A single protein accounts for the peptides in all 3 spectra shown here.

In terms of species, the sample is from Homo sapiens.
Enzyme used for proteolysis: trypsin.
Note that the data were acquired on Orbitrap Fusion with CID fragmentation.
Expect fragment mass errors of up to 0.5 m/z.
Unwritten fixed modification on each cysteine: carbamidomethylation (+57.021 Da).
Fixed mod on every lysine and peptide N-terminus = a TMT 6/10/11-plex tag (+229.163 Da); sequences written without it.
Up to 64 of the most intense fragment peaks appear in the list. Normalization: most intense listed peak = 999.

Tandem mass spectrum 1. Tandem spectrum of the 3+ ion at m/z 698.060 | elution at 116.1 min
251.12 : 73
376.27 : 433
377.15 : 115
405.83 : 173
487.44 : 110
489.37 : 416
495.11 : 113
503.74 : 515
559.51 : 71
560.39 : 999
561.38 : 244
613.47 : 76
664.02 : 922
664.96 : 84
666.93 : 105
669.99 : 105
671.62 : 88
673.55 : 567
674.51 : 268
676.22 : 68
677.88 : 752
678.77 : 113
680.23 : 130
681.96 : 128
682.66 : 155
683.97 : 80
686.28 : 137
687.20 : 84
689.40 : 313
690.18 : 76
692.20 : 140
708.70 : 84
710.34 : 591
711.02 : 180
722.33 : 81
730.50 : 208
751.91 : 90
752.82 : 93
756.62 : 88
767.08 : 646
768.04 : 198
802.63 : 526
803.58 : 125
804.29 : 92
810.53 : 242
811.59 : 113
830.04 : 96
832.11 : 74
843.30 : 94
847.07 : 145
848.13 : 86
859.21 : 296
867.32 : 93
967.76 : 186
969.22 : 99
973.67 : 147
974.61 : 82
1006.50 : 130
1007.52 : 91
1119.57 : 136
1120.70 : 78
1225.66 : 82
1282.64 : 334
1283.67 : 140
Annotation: {"376.27": "y_1 +K", "489.37": "y_2 +I", "560.39": "y_3 +A", "673.55": "y_4 +L", "810.53": "y_5 +H", "405.83": "y_5^2+", "973.67": "y_6 +Y", "487.44": "y_6^2+", "1006.50": "b_8", "503.74": "b_8^2+", "1119.57": "b_9 +L", "1282.64": "b_10 +Y", "710.34": "b_11^2+ +H", "802.63": "b_13^2+ +LA", "859.21": "b_14^2+ +I", "677.88": "y_10-18^2+", "767.08": "y_11^2+ or b_12^2+", "692.20": "precursor-18^3+", "377.15": "y_1 13C", "561.38": "y_3 13C", "674.51": "y_4 13C", "811.59": "y_5 13C", "974.61": "y_6 13C", "1007.52": "b_8 13C", "1120.70": "b_9 13C", "1283.67": "b_10 13C"}
Peptide matches:
- GVSSCTNALYHLAIK (almost certain)

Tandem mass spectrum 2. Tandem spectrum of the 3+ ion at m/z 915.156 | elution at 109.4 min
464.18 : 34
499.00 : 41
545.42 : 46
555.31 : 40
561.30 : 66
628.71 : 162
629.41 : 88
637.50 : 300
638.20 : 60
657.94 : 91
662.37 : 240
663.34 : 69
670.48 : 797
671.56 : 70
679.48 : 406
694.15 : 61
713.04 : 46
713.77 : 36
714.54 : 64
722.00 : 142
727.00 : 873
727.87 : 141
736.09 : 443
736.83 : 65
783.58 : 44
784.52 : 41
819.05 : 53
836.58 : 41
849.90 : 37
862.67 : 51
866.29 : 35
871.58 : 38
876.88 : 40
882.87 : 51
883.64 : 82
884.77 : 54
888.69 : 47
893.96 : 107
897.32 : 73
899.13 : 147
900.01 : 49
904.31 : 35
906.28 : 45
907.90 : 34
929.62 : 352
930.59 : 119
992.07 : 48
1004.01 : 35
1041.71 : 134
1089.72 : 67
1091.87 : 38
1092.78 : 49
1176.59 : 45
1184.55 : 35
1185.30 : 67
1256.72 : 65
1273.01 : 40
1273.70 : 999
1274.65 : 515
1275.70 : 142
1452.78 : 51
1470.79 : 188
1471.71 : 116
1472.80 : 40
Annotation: {"561.30": "y_3 +GQK", "662.37": "y_4 +T", "929.62": "y_7 +PAV", "1089.72": "y_8 +C", "545.42": "y_8^2+", "1176.59": "y_9 +S", "1273.70": "y_10 +P", "637.50": "y_10^2+", "783.58": "b_5", "679.48": "b_11^2+", "1470.79": "b_12 +L", "736.09": "b_12^2+", "907.90": "b_15^2+ +PSC", "992.07": "b_17^2+ +PA", "1041.71": "b_18^2+ +V", "1184.55": "b_21^2+ +TGQ", "670.48": "b_11-18^2+", "1452.78": "b_12-18", "727.00": "b_12-18^2+", "899.13": "b_15-18^2+", "663.34": "y_4 13C", "930.59": "y_7 13C", "1274.65": "y_10 13C", "1471.71": "b_12 13C"}
Peptide matches:
- VSMVHGSSLETLPSCPAVTGQK (almost certain)

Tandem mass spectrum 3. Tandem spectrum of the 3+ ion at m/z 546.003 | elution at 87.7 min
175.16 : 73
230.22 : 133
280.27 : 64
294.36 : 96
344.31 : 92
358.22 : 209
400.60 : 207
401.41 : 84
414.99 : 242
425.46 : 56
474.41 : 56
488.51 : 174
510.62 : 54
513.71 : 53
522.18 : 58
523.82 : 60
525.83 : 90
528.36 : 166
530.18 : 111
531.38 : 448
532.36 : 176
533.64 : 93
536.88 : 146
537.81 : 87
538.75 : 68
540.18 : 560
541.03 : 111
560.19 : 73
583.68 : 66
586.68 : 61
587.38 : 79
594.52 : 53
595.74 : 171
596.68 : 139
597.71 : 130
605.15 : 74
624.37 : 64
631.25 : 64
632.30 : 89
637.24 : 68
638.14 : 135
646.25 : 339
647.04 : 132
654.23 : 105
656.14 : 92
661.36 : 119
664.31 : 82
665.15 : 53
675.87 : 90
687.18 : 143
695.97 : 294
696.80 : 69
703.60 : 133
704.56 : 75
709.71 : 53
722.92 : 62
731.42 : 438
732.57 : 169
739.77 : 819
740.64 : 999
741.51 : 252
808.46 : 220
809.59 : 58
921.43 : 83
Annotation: {"175.16": "y_1 +R", "560.19": "y_5", "661.36": "y_6 +T", "808.46": "y_7 +F", "921.43": "y_8 +I", "587.38": "b_1 +K", "294.36": "b_1^2+", "358.22": "b_2^2+ +Q", "414.99": "b_3^2+ +I", "488.51": "b_4^2+ +F", "595.74": "b_6^2+ +TN", "646.25": "b_7^2+ +T", "695.97": "b_8^2+ +V", "731.42": "b_9^2+ +A", "540.18": "precursor-18^3+", "809.59": "y_7 13C"}
Peptide matches:
- KQIFTNTVAR (almost certain)

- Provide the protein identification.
  A-kinase anchor protein 11 (AKAP11, Q9UKA4).